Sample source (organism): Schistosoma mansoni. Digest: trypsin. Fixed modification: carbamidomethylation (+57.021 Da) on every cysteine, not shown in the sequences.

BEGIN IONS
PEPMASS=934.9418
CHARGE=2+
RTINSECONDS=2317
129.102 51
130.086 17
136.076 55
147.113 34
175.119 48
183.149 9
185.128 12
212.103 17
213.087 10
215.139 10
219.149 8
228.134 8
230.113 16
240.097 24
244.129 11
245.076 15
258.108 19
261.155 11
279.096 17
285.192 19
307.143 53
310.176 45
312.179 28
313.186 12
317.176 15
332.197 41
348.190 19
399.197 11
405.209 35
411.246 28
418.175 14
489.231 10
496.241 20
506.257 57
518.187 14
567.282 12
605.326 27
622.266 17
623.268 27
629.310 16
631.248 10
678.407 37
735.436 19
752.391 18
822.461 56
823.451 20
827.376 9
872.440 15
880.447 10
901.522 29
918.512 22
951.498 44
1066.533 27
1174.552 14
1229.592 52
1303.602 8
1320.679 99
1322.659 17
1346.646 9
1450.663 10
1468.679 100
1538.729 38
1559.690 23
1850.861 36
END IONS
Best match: KSN[Deamidated]GRPEFAANEAGEYK (fairly confident, 85%)
Monoisotopic mass: 1867.8701 Da
Intensity explained: 19%
Bond coverage: 6 of 16
Source protein: Putative copii-coated vesicle membrane protein P24 (G4VE02)
Location: 72-88
Neutral mass: 1867.869 Da
Stretches of unproven order: K1-S2, G4-E12, G14-E15
Explained peaks: 136.076 = Y immonium; 129.102 = y1-H2O; 310.176 = y2; 1538.729 = y14; 147.113 = y1; 1559.690 = b15; 496.241 = y4; 130.086 = y1-NH3; 567.282 = y5; 827.376 = y15^2